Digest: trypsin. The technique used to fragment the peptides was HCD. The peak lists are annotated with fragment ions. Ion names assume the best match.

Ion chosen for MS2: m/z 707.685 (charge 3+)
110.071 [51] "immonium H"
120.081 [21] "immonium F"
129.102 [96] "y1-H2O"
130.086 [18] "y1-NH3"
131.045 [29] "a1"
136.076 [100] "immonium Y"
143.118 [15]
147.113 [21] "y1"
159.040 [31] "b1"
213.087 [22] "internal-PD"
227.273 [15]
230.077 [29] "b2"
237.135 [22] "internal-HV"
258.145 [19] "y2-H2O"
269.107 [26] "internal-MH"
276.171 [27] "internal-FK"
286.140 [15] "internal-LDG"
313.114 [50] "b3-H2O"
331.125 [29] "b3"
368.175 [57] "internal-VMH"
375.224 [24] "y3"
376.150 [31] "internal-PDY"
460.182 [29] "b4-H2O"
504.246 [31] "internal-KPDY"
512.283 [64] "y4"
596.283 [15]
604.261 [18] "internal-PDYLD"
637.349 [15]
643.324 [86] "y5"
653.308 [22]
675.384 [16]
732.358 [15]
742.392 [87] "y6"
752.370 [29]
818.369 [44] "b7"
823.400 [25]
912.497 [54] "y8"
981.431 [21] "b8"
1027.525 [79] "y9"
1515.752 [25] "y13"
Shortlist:
1) [+43.0058]-DATFKPDYLDGLVMHVEK (prob. 90%)
Chemical formula: C95H145N23O30S | Monoisotopic mass: 2120.0248 Da | Matched intensity: 88% | Bond coverage: 13 of 17 | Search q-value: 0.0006